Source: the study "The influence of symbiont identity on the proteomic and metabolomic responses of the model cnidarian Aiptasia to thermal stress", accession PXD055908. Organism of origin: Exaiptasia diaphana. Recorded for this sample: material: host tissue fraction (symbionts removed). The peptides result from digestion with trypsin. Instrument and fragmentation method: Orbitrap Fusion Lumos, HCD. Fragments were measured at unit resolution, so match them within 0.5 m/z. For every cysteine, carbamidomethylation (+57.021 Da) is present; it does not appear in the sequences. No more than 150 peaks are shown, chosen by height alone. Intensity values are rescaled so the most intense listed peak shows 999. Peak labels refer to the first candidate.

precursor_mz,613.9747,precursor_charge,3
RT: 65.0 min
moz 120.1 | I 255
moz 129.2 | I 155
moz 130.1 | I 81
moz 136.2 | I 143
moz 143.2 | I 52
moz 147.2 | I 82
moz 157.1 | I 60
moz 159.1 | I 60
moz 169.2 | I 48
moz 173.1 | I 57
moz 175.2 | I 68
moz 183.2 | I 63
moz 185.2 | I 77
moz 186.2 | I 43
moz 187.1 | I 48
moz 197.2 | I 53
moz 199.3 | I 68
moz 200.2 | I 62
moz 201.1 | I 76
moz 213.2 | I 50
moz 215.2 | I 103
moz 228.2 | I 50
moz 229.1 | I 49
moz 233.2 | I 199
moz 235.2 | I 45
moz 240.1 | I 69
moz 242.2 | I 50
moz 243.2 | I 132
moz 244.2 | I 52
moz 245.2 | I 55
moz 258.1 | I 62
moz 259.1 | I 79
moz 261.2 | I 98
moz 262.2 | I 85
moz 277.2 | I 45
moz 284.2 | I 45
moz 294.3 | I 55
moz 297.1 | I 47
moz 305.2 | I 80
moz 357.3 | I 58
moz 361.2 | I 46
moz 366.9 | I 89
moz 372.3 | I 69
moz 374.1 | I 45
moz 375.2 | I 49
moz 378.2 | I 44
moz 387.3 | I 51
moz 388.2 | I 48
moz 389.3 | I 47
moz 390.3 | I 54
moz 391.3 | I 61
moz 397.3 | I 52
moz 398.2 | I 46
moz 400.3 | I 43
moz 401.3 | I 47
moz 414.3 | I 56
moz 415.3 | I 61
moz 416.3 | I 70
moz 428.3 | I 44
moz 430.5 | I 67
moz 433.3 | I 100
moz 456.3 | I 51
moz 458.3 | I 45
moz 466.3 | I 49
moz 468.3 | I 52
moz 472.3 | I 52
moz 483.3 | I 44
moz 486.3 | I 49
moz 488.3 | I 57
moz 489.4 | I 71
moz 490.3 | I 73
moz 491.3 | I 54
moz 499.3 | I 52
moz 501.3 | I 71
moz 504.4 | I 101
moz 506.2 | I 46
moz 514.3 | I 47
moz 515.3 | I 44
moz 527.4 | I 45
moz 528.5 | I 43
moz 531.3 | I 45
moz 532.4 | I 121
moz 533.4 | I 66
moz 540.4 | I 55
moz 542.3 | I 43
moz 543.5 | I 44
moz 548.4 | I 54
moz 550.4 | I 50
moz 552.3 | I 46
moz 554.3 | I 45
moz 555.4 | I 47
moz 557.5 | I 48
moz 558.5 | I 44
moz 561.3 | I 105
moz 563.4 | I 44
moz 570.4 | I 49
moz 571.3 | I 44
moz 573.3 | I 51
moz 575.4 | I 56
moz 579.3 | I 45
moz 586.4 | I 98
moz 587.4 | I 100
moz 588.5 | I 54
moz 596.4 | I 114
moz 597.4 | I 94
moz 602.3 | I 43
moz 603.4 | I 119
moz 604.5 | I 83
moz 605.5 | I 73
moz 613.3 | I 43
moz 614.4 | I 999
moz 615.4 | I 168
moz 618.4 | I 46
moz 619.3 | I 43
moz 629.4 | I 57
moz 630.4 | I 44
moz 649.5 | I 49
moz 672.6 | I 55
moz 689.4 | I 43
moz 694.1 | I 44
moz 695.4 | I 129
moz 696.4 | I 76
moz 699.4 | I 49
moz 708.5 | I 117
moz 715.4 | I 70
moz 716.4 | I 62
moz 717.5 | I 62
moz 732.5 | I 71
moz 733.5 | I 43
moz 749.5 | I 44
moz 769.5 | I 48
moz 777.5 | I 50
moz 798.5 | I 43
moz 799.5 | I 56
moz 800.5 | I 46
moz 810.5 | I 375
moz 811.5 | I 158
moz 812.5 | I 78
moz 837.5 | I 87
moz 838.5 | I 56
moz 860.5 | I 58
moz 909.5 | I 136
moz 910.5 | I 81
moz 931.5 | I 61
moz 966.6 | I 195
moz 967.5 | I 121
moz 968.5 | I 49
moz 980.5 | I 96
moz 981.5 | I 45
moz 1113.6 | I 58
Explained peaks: y1 +K = 147.2, y3 +SA = 305.2, y4 +Q = 433.3, y5 +V = 532.4, y6 +Y = 695.4, y7 +D = 810.5, y8 +V = 909.5, y9 +A = 980.5, y14^2 = 799.5, b2 +IE = 243.2, b3 +F = 390.3, b5 +NV = 603.4, b7 +EQ = 860.5, b8 +A = 931.5, b8^2 = 466.3, b10^2 +VD = 573.3, y1-18 = 129.2, y4-18 = 415.3, y4-17 = 416.3, y5-18 = 514.3, b3-18 = 372.3, b4-18 = 486.3, b5-17 = 586.4, b6-17 = 715.4, a2 = 215.2, F immonium = 120.1, Y immonium = 136.2, y6 13C = 696.4, y7 13C = 811.5, y8 13C = 910.5, y9 13C = 981.5
First choice: IEFNVEQAVDYVQSAK
Match confidence: firm, 99%
Other possibilities: none
Modifications: none; Calculated monoisotopic mass: 1838.9050 Da; Precursor mass error: -1.5 ppm; Explained intensity: 28%; Backbone bonds with an ion: 11 of 15; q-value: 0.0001; Protein match: t-SNARE coiled-coil homology domain-containing protein (A0A913Y4M5); Protein positions: 241-256; Organism: Exaiptasia diaphana; Measured neutral mass: 1838.902 Da